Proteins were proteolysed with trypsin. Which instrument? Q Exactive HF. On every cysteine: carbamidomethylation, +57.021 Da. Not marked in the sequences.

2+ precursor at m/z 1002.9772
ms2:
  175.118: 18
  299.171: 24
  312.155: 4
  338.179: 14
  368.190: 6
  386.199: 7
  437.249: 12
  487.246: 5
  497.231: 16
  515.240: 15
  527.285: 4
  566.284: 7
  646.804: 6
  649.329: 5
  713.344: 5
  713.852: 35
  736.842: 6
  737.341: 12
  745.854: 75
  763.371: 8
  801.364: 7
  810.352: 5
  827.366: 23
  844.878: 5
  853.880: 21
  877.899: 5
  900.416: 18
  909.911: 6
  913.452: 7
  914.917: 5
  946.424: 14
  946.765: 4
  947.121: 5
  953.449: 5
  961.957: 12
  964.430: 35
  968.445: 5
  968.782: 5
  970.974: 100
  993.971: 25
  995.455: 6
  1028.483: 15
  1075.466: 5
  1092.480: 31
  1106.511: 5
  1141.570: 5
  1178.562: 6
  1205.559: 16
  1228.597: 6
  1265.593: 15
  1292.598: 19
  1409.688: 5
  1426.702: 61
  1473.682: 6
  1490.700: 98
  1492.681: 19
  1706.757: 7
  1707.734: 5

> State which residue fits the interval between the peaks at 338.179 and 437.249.
A residue mass of 99.068, that of valine (V), matches the observed gap of 99.070.

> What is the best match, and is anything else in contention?
#1 LGQSEPTSLQHNM(ox)EVYR - very high

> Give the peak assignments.
y(12): 1490.700
y(12)++: 745.854
y(7): 964.430
y(12)-CH4SO++: 713.852
y(8): 1092.480
precursor-H2O++: 993.971
b(3): 299.171
y(6): 827.366
y(14)++: 853.880
b(12): 1292.598
y(1): 175.118
y(9): 1205.559
b(5)-H2O: 497.231
b(5): 515.240
y(8)-CH4SO: 1028.483
y(2): 338.179
y(16)++: 946.424
y(12)-NH3++: 737.341
y(3): 437.249
b(4): 386.199
b(9): 913.452
y(4): 566.284
y(14): 1706.757
y(13)-H2O++: 801.364
y(10)-CH4SO: 1228.597
y(12)-H2O++: 736.842
b(11): 1178.562
y(12)-NH3: 1473.682
b(12)++: 646.804
b(4)-H2O: 368.190
y(6)-NH3: 810.352
y(9)-CH4SO: 1141.570
b(7): 713.344
a(5): 487.246
y(14)-H2O++: 844.878
y(8)-NH3: 1075.466

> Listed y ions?
y1, y2, y3, y4, y6, y7, y8, y9, y12, y14 and y16.

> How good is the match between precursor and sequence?
The expected m/z is 1002.9758, making the error +1.4 ppm.

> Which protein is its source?
transketolase (100115215, A0A7M7G1J0), residues 187 to 203.